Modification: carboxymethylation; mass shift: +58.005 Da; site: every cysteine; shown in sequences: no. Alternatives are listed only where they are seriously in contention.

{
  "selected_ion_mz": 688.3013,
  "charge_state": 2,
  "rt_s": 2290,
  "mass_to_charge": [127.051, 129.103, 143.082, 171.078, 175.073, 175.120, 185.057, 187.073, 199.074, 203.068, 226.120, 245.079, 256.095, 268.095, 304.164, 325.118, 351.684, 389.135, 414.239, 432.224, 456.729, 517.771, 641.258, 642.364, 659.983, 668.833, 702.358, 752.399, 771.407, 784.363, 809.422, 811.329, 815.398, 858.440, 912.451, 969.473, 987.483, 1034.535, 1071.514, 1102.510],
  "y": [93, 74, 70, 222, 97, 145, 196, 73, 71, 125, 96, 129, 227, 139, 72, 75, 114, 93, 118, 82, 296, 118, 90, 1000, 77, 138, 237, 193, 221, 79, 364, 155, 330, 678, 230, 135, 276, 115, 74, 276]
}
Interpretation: DSADESEPIQER (99%)
Formula: C54H86N16O26; Mass error: -1.4 ppm; Bond coverage: 9 of 11; Measured neutral mass: 1374.588 Da
Fragment assignments: 175.120 y_1, 304.164 y_2, 432.224 y_3, 642.364 y_5, 771.407 y_6, 858.440 y_7, 987.483 y_8, 1102.510 y_9, 203.068 b_2, 389.135 b_4, 969.473 y_8-H2O, 185.057 b_2-H2O, 256.095 b_3-H2O, 175.073 a_2, 187.073 internal AD, 245.079 internal DE

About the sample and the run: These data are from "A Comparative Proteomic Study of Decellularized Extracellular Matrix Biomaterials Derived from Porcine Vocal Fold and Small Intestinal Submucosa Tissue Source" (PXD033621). In terms of species, the sample is from Sus scrofa. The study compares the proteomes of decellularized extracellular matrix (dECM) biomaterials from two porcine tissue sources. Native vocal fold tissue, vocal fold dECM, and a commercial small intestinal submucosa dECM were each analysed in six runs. Conditions of this sample: material: small intestinal submucosa; treatment: decellularized (commercial). enzyme=trypsin. Spectra were acquired on Orbitrap Fusion.